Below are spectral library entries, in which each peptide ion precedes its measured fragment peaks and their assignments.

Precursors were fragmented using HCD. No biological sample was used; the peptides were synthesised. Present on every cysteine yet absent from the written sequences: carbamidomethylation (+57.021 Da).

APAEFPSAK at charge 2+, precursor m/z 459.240
110.0713 14
120.0809 27 F immonium
129.1023 93 y1-H2O
130.0865 60 y1-NH3
141.1023 529 a2
147.1128 106 y1
169.0972 373 b2
173.0920 24 int. AE-CO
185.0917 18 int. PS
200.1391 23 y2-H2O
201.0876 41 int. AE
201.1224 29 y2-NH3
217.1335 10 int. FP-CO
218.1500 87 y2
222.1232 11 b3-H2O
226.1549 14
238.1181 38 int. PSA-H2O
240.1338 47 b3
245.1274 13 int. FP
256.1289 35 int. PSA
270.1455 11
274.1400 19
277.1182 19 int. EF
287.1718 17 y3-H2O
298.1394 130 int. PAE
305.1823 54 y3
306.1443 12
315.1642 14
332.1616 11 int. FPS
341.1827 12 a4
348.1555 33 int. AEF
369.1765 38 b4
384.2241 76 y4-H2O
385.1855 15
402.2344 626 y4
414.7164 44 y8-H2O^2
417.2132 34
423.7213 999 y8^2
425.1815 12
445.2078 89 int. PAEF
488.2479 11 a5
500.2895 10
514.2350 12
516.2462 18 b5
531.2906 49 y5-H2O
532.2377 12
542.2608 13 int. PAEFP
549.3031 351 y5
585.2633 19
599.3596 11
603.2778 26
611.2815 19
629.2915 16 int. PAEFPS
660.3364 85 y6-H2O
672.3353 14 a7
678.3458 372 y6
682.3171 24 b7-H2O
700.3301 23 b7
728.4011 11
731.3728 34 y7-H2O
749.3827 918 y7
759.3703 15
846.4347 111 y8
Match confidence: high, 99%

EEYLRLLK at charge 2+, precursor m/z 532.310
129.1022 63 y1-H2O
130.0862 23 y1-NH3
136.0756 14 Y immonium
147.1127 91 y1
231.0973 33 a2
241.0817 23 b2-H2O
259.0919 57 b2
260.1963 25 y2
373.2797 11 y3
402.7144 11 b6^2
403.2674 49 y6^2
404.1440 11 b3-H2O
422.1549 11 b3
445.2593 14
467.7891 35 y7^2
490.2546 66
509.7852 15
513.7858 11
514.2952 24
523.3049 999 parent-H2O^2
529.3813 32 y4
642.4652 35 y5
673.3278 20 b5-H2O
786.4133 25 b6-H2O
804.4243 27 b6
805.5281 88 y6
899.4971 46 b7-H2O
917.5076 93 b7
935.5146 18
979.5011 78
Match confidence: high, 99%